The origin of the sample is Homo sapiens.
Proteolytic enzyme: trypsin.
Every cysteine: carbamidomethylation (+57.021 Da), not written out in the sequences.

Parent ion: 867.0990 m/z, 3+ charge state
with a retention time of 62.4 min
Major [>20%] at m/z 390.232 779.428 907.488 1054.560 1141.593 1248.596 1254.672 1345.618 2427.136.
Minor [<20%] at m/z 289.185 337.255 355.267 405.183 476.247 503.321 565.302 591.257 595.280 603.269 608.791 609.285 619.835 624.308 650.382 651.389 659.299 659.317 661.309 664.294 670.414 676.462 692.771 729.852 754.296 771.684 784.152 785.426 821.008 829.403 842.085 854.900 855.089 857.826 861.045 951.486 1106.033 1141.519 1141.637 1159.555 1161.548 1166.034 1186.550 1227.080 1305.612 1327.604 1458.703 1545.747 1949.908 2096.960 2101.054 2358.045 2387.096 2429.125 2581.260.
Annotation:
| m/z | ion |
|---|---|
| 289.185 | y3 +AAK |
| 390.232 | y4 +T |
| 503.321 | y5 +L |
| 650.382 | y6 +F |
| 779.428 | y7 +E |
| 907.488 | y8 +Q |
| 1054.560 | y9 +F |
| 1141.593 | y10 +S |
| 1254.672 | y11 +I |
| 355.267 | b3 +KLI |
| 670.414 | b6 +SEV |
| 785.426 | b7 +D |
| 1159.555 | b11 |
| 608.791 | b12 2+ +G |
| 1345.618 | b13 +E |
| 1458.703 | b14 +I |
| 729.852 | b14 2+ |
| 1545.747 | b15 +S |
| 1949.908 | b18 +FQE |
| 2096.960 | b19 +F |
| 1227.080 | b23 2+ |
| 337.255 | b3-H2O |
| 1141.519 | b11-H2O |
| 1327.604 | b13-H2O |
| 664.294 | b13-H2O 2+ |
| 476.247 | int(ISFQ) |
Candidate: KLISEVDSDGDGEISFQEFLTAAK, 0.99
Formula: C114H179N27O42
Calculated monoisotopic mass: 2598.2701 Da
Precursor mass error: +2.0 ppm
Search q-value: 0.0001
Protein match: Calmodulin-like protein 5 (CALML5, Q9NZT1)
Residues: 51-74
Taxon: Homo sapiens